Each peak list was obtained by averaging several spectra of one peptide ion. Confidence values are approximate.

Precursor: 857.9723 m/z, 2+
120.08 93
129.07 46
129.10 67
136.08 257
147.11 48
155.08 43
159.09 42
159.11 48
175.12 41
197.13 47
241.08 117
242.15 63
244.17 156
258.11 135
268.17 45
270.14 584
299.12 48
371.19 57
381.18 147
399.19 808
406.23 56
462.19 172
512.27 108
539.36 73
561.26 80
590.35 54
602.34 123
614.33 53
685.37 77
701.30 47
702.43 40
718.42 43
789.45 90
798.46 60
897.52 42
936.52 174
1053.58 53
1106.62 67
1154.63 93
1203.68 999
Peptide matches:
  [Formyl]-IQELPGIFAQALSTAK, probability 0.99
Mods: formylation on the N-terminus
Backbone bonds with an ion: 10 of 15
Protein: Chaperone SurA (surA, P0ABZ6)
Protein positions: 236-251
Organism: Escherichia coli
Fragment annotation: imm F = 120.08, y1-H2O = 129.10, y1 = 147.11, internal PG = 155.08, a2 = 242.15, internal QE = 258.11, internal LPG = 268.17, b2 = 270.14, a3 = 371.19, b3-H2O = 381.18, b3 = 399.19, y4 = 406.23, b4 = 512.27, y6 = 590.35, y12(2+) = 602.34, internal PGIFAQ = 614.33, y7 = 718.42, y8 = 789.45, y9 = 936.52, y11 = 1106.62, y12 = 1203.68

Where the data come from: Taxon: Escherichia coli. Peptides were fragmented with HCD.